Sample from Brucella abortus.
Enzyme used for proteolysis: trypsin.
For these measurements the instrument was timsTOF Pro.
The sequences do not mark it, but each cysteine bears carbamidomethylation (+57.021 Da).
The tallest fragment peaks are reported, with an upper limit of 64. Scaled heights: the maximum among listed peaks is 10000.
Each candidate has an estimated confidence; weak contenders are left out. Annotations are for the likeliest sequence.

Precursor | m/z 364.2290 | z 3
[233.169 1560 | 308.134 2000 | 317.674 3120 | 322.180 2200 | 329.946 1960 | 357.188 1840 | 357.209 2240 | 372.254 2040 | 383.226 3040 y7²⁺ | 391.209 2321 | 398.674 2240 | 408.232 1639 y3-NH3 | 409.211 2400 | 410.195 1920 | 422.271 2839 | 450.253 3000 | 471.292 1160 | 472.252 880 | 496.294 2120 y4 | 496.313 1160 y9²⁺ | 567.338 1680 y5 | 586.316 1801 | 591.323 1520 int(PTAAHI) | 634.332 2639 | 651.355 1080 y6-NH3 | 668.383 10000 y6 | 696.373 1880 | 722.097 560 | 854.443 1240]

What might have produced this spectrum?
VLIPTAAHIR (99%)

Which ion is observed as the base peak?
Peak at m/z 668.383, assigned y6: the last 6 residues (TAAHIR), charge 1+.

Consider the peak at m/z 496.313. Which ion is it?
The ion observed at m/z 496.313 is y9²⁺. It represents the last 9 residues (LIPTAAHIR), charge 2+.

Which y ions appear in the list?
y4, y5, y6, y7 and y9.